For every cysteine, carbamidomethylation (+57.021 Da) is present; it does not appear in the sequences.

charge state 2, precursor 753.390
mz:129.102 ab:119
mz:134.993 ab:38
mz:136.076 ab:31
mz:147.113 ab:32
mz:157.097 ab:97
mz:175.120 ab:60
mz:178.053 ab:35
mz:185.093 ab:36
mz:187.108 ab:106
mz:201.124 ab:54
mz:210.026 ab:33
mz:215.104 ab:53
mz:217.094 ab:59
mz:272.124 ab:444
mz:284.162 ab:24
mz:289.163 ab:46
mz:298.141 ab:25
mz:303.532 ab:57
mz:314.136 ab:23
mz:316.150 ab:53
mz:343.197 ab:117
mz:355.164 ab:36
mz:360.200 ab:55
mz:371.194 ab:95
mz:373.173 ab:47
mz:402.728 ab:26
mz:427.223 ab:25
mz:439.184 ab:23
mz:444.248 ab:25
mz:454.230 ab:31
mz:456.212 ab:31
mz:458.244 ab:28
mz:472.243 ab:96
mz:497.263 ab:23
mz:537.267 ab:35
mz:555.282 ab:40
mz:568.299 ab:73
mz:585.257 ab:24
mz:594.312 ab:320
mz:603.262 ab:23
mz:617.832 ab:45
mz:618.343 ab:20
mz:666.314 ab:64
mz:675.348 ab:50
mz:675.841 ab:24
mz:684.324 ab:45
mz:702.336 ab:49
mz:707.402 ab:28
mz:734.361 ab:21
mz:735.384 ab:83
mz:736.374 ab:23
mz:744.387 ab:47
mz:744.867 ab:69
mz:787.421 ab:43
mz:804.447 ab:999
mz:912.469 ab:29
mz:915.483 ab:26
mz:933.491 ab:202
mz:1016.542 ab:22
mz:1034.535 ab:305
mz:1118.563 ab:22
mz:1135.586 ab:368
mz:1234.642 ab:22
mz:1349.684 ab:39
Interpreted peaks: 129.10 (a2) | 157.10 (b2) | 175.12 (y1) | 187.11 (VD-CO internal) | 201.12 (VT internal) | 215.10 (VD internal) | 272.12 (b3) | 289.16 (y2) | 298.14 (DVT-H2O internal) | 316.15 (DVT internal) | 343.20 (a4) | 360.20 (y3) | 371.19 (b4) | 402.73 (y7++) | 444.25 (a5) | 454.23 (b5-H2O) | 458.24 (y8-H2O++) | 472.24 (b5) | 497.26 (y4) | 555.28 (b6-H2O) | 568.30 (y10++) | 594.31 (y5) | 617.83 (y11++) | 675.35 (y12++) | 684.32 (b7-H2O) | 702.34 (b7) | 707.40 (y6) | 744.39 (precursor-H2O++) | 787.42 (y7-NH3) | 804.45 (y7) | 912.47 (b9) | 915.48 (y8-H2O) | 933.49 (y8) | 1016.54 (y9-H2O) | 1034.54 (y9) | 1118.56 (y10-NH3) | 1135.59 (y10) | 1234.64 (y11) | 1349.68 (y12)
Candidate: GVDVTTEPLPHANR (confidence 0.99)
Mods: none
Molecular formula: C64H104N20O22
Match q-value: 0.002
Protein: Peptide ABC transporter substrate-binding protein (KB449_21935, A0ABT6TL90)
Location: 436-449
Observed mass: 1504.765 Da
Specificity: one end was not made by the enzyme
Order taken from the database: G1-V2

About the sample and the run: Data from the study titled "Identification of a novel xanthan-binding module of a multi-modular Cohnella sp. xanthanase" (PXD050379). Source species: Cohnella sp. A xanthan-degrading Cohnella sp. isolate from spoiled food thickener was grown on LB, glucose mineral medium or xanthan mineral medium. Culture supernatant secretomes (three biological replicates per medium) were compared by label-free proteomics to find xanthan-induced enzymes, leading to the xanthanase CspXan9 and its novel CBM66 xanthan-binding module. Proteins were digested with trypsin. Acquisition: HCD on Q Exactive HF.